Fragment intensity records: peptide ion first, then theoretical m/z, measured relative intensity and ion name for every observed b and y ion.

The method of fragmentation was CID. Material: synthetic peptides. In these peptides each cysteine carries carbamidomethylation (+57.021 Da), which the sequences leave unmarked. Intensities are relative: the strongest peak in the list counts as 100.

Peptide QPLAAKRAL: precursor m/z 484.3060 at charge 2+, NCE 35
    203.139 / 9 y2
    226.119 / 8 b2
    244.171 / 5 y4^2
    279.690 / 2 y5^2
    305.190 / 3 b6^2
    315.208 / 7 y6^2
    339.203 / 7 b3
    359.240 / 19 y3
    371.750 / 57 y7^2
    383.240 / 58 b7^2
    410.240 / 32 b4
    418.759 / 100 b8^2
    420.277 / 15 y8^2
    487.335 / 7 y4
    558.372 / 20 y5
    609.372 / 2 b6
    629.409 / 14 y6
    742.493 / 30 y7
    765.473 / 14 b7
    836.510 / 9 b8
    839.546 / 16 y8

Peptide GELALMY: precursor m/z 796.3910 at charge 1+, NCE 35
    300.155 / 5 b3
    371.193 / 6 b4
    426.206 / 3 y3
    484.277 / 32 b5
    497.243 / 2 y4
    610.327 / 3 y5
    615.317 / 100 b6

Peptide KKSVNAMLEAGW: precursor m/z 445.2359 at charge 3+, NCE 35
    205.097 / 11 y1
    262.119 / 8 y2
    333.156 / 3 y3
    501.276 / 12 b9^2
    536.795 / 18 b10^2
    557.341 / 1 b5
    565.305 / 100 b11^2

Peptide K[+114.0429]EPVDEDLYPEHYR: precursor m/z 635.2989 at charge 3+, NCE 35
    238.124 / 1 y3^2
    338.182 / 4 y2
    342.172 / 2 b5^2
    351.172 / 32 y5^2
    372.188 / 16 b2
    432.704 / 12 y6^2
    464.206 / 3 b7^2
    475.241 / 10 y3
    489.246 / 10 y7^2
    520.748 / 5 b8^2
    546.759 / 9 y8^2
    568.309 / 3 b4
    602.280 / 9 b9^2
    604.284 / 7 y4
    611.280 / 10 y9^2
    668.794 / 2 y10^2
    683.336 / 6 b5
    701.337 / 100 y5
    718.328 / 1 y11^2
    766.854 / 78 y12^2
    783.857 / 3 b12^2
    812.378 / 2 b6
    831.376 / 2 y13^2
    864.400 / 16 y6
    865.389 / 8 b13^2
    927.405 / 19 b7
    977.484 / 3 y7
    1040.490 / 23 b8
    1092.511 / 1 y8
    1203.553 / 9 b9

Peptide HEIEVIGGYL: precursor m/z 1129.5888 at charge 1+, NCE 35
    380.193 / 2 b3
    509.235 / 7 b4
    522.292 / 2 y5
    608.304 / 22 b5
    721.388 / 35 b6
    750.403 / 4 y7
    778.409 / 13 b7
    835.431 / 18 b8
    863.487 / 3 y8
    998.494 / 100 b9

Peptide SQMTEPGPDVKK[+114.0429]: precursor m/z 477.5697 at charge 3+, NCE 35
    216.098 / 31 b2
    244.663 / 3 y3^2
    261.156 / 5 y1
    347.138 / 8 b3
    350.703 / 57 y5^2
    379.214 / 3 y6^2
    389.251 / 5 y2
    427.740 / 90 y7^2
    448.186 / 7 b4
    488.319 / 7 y3
    492.261 / 7 y8^2
    542.785 / 29 y9^2
    577.229 / 21 b5
    585.777 / 1 b11^2
    603.346 / 4 y4
    608.306 / 100 y10^2
    700.399 / 12 y5
    731.303 / 8 b7
    757.420 / 3 y6
    854.473 / 10 y7